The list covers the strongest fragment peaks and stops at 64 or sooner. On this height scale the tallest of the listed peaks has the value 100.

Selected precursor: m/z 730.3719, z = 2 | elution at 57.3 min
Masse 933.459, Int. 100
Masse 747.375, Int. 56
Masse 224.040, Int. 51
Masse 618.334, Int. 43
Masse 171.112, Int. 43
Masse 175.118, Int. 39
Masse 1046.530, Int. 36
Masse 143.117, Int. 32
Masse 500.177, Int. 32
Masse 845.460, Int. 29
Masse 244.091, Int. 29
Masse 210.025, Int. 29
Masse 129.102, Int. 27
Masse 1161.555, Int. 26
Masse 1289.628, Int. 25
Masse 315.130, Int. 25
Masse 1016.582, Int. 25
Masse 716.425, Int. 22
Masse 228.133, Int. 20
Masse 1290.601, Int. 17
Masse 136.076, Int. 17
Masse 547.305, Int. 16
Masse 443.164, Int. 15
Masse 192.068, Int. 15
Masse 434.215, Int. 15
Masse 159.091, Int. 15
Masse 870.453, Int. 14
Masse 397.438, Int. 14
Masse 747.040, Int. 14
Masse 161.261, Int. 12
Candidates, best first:
1. VAGADLWEALMQR (99%)
PTMs: none; Share of listed intensity explained: 61%; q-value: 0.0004; Neutral mass: 1458.729 Da; Order taken from the database: V1-A2, M11-Q12
Matched peaks:
y1: 175.118
y3: 434.215
y4: 547.305
y5: 618.334
y6: 747.375
y7: 933.459
y8: 1046.530
y9: 1161.555
y11: 1289.628
b2: 171.112
b3: 228.133
a2: 143.117
int. GAD: 244.091
int. AGAD: 315.130
immonium W: 159.091

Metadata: Digested with trypsin. The data come from Q Exactive HF.